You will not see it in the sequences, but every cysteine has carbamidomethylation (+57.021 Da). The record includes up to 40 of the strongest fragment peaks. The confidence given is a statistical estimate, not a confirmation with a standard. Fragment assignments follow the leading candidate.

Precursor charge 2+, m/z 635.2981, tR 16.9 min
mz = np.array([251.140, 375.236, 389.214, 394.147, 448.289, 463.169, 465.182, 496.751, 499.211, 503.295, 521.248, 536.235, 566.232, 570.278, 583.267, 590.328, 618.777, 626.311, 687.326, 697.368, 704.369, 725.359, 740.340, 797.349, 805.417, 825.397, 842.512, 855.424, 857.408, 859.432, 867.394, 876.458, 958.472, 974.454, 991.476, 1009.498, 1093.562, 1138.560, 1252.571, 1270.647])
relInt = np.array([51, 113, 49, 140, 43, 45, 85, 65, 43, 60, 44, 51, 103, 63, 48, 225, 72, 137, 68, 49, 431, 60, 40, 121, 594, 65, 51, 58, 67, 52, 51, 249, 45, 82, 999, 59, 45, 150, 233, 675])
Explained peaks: 375.236 (y3), 394.147 (b3), 465.182 (b4), 503.295 (y5), 566.232 (b5), 590.328 (y6), 704.369 (y7), 805.417 (y8), 859.432 (y9-NH3), 876.458 (y9), 974.454 (y10-NH3), 991.476 (y10), 1138.560 (y11)
What it could be:
- MFDATNSGAISR: 99%
Modified residues: none; Elemental formula: C52H84N16O19S; Monoisotopic mass: 1268.5819 Da; Intensity explained: 58%; Bonds covered: 8 of 11; Residues the ladder does not order: G8-A9, I10-R12

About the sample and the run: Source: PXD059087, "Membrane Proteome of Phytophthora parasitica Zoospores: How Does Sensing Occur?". The sample was sourced from Phytophthora nicotianae. Sample details: material: zoospore flagella membrane fraction; time: zoospore stage; medium: V8 liquid medium, then 2% water agar for 7 days, zoospores released in water; extract: membrane-enriched (Mem-PER), SDS-PAGE gel band in-gel tryptic digest. Protease used: trypsin. Measurements were performed with timsTOF Pro as the instrument.